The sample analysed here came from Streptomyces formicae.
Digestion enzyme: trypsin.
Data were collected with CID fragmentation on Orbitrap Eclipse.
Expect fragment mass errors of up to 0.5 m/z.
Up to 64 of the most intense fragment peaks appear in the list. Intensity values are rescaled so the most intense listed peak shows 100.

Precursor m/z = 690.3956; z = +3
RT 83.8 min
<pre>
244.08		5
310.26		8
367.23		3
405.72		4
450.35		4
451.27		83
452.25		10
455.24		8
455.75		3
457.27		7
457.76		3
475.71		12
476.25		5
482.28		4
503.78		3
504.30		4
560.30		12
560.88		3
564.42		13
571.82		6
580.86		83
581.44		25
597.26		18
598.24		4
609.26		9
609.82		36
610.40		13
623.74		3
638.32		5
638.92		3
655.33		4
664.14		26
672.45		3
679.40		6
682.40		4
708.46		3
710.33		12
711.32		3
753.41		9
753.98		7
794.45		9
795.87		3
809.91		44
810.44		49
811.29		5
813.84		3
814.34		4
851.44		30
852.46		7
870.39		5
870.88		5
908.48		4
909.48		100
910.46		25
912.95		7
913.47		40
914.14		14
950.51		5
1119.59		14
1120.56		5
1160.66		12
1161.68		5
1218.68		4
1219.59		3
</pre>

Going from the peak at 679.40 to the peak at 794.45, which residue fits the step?
The distance between the peaks is 115.05, which fits the residue mass of aspartate (D), 115.03.

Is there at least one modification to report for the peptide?
Yes, the peptide is modified: a TMTpro tag on the N-terminus and a TMTpro tag on K14.

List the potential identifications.
#1 (tmtpro)-FTEAGVPIVGDDIK(tmtpro): 0.99

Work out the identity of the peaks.
451.27  y1
564.42  y2
679.40  y3
794.45  y4
851.44  y5
950.51  y6
475.71  y6^2+
1160.66  y8
580.86  y8^2+
682.40  b3
753.41  b4
810.44  b5
909.48  b6
503.78  b7^2+
1119.59  b8
560.30  b8^2+
1218.68  b9
609.82  b9^2+
638.32  b10^2+
809.91  b13^2+ or y13^2+
811.29  b5 M+1
852.46  y5 M+1
910.46  b6 M+1
1120.56  b8 M+1
1161.68  y8 M+1
1219.59  b9 M+1

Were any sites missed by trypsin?
No missed sites.

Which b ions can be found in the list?
b3, b4, b5, b6, b7, b8, b9 and b10.